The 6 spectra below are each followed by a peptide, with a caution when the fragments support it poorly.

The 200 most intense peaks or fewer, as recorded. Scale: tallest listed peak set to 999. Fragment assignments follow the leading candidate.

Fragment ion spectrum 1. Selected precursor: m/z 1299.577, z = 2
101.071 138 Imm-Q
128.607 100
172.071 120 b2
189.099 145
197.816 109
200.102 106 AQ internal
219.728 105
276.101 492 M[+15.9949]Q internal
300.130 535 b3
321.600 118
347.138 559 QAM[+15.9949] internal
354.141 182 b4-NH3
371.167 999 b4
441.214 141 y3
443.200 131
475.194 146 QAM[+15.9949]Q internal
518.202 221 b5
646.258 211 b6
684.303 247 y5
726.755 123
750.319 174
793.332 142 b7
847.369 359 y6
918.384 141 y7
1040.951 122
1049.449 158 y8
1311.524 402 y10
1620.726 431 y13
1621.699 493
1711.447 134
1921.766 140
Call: [+43.0058]-GAQAM[+15.9949]QFGQPLVFDMAYENYMK
Estimated probability: 90%

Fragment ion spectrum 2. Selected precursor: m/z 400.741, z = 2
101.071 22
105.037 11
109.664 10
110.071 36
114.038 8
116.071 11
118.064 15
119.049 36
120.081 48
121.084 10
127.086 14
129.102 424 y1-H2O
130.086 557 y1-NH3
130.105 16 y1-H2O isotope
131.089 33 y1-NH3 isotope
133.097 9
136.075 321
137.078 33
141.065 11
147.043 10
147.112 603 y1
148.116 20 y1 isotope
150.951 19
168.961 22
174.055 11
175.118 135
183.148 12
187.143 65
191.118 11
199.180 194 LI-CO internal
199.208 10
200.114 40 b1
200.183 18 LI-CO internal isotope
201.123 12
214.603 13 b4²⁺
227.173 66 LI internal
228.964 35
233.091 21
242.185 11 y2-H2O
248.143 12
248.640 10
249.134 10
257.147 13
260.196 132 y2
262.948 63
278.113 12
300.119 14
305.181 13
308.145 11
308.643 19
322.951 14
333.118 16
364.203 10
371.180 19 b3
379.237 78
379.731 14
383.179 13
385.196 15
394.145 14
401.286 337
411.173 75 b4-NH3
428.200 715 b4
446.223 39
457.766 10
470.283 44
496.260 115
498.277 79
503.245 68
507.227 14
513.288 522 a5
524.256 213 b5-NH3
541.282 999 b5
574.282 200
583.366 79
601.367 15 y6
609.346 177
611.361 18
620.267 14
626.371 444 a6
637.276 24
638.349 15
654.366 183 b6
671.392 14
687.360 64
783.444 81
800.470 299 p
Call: [+43.0058]-RGNGLIK
Estimated probability: 85%

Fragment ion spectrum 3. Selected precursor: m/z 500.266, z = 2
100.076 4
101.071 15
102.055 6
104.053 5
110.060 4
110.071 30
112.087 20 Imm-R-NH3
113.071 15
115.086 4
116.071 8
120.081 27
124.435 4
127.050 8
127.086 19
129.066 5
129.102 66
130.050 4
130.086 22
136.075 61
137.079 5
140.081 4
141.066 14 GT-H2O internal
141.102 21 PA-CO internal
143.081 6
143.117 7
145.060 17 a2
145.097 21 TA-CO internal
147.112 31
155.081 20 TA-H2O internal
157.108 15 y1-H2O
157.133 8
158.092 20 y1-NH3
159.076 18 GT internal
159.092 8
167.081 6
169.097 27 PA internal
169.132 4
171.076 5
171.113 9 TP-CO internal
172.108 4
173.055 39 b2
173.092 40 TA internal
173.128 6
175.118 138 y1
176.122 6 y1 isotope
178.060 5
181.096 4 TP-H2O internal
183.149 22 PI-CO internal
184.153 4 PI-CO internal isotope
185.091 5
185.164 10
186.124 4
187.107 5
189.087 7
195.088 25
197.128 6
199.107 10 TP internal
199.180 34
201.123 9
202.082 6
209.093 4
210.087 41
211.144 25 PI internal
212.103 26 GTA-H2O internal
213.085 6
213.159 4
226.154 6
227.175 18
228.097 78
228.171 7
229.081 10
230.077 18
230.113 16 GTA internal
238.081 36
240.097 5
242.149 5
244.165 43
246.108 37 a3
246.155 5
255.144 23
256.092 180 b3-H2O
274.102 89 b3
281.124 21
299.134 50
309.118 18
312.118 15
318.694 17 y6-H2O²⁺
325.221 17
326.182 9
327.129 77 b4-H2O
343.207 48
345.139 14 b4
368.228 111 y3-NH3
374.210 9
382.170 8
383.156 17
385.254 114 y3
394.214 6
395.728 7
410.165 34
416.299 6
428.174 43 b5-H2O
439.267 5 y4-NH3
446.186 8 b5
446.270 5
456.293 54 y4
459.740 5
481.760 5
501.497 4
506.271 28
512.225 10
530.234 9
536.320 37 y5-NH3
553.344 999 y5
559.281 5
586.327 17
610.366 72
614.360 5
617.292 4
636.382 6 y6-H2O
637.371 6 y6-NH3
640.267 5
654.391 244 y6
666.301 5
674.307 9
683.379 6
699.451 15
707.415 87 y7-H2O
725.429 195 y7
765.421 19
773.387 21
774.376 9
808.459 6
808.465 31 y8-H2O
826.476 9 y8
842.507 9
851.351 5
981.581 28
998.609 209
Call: DGTATPAPIR picked at isotope +1
Estimated probability: 99%

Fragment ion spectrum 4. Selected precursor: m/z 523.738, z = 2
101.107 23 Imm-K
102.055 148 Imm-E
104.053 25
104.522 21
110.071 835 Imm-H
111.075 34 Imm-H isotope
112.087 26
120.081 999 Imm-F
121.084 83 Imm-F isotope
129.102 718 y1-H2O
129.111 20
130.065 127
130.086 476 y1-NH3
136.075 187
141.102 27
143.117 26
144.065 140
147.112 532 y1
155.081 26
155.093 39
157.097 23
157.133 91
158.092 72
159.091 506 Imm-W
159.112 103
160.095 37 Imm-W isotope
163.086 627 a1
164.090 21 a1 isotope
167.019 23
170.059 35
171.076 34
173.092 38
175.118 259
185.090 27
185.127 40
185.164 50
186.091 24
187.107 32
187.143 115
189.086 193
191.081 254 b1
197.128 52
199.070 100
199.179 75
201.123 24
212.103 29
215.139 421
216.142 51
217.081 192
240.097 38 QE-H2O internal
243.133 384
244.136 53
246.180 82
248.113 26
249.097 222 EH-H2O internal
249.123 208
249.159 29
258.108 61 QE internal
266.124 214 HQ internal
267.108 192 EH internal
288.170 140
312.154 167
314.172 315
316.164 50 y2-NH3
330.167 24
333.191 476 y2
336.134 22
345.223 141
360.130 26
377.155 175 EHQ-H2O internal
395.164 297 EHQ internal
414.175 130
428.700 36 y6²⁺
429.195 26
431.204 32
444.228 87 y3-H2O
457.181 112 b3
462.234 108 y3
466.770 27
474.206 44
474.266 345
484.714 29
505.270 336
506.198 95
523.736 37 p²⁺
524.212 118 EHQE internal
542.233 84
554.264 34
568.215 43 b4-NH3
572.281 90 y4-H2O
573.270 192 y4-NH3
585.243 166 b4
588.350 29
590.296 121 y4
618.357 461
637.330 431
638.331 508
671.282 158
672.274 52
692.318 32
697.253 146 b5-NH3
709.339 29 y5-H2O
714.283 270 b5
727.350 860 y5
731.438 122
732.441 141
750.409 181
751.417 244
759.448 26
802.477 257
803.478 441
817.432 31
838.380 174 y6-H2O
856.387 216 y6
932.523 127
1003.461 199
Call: [+43.0058]-FEHQEWK
Estimated probability: 90%

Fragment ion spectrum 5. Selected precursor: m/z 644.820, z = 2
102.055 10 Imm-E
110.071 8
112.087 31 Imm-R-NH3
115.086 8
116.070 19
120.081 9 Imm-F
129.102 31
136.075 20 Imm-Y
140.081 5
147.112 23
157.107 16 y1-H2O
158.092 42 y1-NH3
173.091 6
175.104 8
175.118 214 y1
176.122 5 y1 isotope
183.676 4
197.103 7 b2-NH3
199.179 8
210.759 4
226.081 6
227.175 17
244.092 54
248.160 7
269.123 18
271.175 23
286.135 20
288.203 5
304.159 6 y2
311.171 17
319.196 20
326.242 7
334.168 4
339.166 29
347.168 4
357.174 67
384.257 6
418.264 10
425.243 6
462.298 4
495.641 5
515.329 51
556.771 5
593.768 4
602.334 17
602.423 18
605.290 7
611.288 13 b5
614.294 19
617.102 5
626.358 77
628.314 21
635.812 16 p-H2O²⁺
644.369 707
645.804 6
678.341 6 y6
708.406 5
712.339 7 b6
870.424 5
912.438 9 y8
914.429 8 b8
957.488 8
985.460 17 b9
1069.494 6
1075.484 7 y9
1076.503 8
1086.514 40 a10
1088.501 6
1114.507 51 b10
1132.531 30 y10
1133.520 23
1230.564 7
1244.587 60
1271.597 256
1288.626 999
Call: RGYSFTTTAER
Estimated probability: 75%

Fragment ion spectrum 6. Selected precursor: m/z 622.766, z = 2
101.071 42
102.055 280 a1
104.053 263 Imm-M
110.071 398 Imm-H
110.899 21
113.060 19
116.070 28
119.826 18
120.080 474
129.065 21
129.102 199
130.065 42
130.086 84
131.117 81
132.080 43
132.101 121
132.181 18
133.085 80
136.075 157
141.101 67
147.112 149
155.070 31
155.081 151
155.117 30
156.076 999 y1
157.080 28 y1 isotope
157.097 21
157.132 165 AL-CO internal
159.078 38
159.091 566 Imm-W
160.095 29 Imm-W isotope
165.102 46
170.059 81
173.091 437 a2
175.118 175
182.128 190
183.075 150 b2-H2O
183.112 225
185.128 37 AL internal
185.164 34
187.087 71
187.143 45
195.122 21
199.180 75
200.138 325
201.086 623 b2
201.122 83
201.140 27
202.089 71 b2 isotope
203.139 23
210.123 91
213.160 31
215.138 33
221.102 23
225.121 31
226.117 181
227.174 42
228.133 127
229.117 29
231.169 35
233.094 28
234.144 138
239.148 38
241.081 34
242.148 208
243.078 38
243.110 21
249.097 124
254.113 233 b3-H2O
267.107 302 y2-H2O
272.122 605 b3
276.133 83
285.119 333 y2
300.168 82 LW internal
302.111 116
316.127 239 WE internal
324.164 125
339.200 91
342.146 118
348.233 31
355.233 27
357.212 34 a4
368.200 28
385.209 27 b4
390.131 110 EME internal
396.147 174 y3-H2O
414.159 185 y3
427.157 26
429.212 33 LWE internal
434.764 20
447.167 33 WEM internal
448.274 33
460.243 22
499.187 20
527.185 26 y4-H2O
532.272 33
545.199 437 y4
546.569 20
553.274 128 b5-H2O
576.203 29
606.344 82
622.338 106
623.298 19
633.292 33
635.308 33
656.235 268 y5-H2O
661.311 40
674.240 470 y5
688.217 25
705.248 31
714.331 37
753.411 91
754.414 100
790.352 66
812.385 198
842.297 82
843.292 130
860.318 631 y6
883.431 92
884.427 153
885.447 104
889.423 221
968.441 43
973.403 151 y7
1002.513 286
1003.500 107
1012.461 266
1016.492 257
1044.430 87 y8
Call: EAALWEMEEH
Estimated probability: 99%

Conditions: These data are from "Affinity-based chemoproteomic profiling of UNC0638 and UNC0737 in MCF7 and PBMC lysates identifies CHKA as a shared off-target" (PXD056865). The sample was sourced from Homo sapiens. Peptides were produced with trypsin as the protease. Which instrument? Q Exactive. The software merged each recognised isotope cluster into one peak at charge 1.